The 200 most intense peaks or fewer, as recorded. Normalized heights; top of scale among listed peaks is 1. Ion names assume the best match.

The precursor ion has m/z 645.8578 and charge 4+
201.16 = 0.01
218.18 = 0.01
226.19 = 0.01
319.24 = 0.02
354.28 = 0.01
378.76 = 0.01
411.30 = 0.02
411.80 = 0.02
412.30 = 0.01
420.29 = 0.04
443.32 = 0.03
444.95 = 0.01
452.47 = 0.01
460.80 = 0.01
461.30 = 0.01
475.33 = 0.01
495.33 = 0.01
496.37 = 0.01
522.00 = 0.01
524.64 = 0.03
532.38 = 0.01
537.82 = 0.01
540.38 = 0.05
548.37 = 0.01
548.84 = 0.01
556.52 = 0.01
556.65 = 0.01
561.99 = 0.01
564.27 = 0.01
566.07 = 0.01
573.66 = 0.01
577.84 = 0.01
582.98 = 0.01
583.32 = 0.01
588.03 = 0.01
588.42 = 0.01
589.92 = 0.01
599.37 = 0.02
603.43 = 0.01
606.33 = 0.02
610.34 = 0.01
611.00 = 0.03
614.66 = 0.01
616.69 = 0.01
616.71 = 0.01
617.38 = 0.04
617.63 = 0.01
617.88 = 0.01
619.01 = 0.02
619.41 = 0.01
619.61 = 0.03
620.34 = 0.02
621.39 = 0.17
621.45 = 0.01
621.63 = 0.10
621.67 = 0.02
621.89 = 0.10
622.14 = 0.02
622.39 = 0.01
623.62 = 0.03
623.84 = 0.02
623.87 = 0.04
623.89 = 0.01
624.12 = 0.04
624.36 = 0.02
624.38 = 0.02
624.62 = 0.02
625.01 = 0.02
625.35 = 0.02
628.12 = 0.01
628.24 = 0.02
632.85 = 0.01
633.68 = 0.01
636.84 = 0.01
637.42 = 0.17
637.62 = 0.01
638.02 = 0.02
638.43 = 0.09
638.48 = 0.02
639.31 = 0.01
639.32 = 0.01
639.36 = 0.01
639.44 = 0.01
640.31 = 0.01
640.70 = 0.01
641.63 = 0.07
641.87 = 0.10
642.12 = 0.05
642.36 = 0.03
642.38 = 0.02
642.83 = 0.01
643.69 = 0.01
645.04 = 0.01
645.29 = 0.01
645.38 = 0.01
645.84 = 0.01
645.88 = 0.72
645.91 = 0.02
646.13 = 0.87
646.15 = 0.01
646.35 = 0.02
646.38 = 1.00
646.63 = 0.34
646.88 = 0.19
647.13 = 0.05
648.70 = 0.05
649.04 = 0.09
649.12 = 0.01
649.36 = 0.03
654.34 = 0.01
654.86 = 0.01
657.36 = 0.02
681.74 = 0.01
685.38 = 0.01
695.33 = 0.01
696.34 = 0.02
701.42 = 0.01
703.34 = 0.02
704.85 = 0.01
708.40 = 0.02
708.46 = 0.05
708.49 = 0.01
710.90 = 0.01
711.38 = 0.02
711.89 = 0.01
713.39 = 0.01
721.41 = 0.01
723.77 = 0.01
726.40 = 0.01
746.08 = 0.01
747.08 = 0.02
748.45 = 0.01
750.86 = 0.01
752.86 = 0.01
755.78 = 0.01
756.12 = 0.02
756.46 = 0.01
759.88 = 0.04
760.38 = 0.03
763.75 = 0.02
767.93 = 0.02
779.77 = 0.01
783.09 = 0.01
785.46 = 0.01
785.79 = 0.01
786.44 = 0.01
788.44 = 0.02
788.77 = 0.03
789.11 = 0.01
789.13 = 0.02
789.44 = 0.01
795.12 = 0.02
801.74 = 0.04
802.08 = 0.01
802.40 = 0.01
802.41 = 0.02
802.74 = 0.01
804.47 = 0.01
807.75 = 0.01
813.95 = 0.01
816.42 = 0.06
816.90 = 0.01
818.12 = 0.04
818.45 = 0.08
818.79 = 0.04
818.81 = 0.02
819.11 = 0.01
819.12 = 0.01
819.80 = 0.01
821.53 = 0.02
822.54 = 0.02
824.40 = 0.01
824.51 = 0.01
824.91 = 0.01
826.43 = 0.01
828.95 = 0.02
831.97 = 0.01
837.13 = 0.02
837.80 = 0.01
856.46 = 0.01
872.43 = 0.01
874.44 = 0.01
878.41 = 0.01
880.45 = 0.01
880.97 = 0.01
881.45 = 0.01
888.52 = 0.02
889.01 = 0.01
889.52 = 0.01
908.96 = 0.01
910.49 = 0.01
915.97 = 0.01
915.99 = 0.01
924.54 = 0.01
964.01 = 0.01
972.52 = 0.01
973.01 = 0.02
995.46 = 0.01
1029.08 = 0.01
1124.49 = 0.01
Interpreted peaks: y2-NH3 at 201.16, y2 at 218.18, b2-H2O at 226.19, y4 at 443.32, y5 at 540.38, precursor-H3PO4(4+) at 621.39, y6 at 637.42, precursor-H2O(4+) at 641.63, b16(3+) at 649.04, b11(2+) at 703.34, y7 at 708.46, b12(2+) at 759.88, b13(2+) at 816.42, y21(3+) at 818.45, y8 at 821.53
Best match: KDIIRQPS(+79.97)EEEIIKLAPPPKKA [fairly high, 85%]
Mods: phosphorylation on S8
Molecular formula: C113H195N30O36P
Calculated monoisotopic mass: 2579.4088 Da
Mass error: -2.6 ppm
Explained intensity: 13%
Cleavages seen: 10 of 21
From protein: Astrocytic phosphoprotein PEA-15 (PEA15, Q15121)
Organism: Homo sapiens
Observed mass: 2579.402 Da
Order not shown by the fragments: D2-E11, P19-K20, K21-A22

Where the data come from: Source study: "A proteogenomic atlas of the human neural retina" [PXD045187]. Sampled organism(s): Homo sapiens. The sample: material: neural retina; clinical group: healthy (no visual impairment). Digestion of the proteins employed chymotrypsin. Which instrument? timsTOF Pro 2. MS2 resolution: low (0.5 m/z tolerance).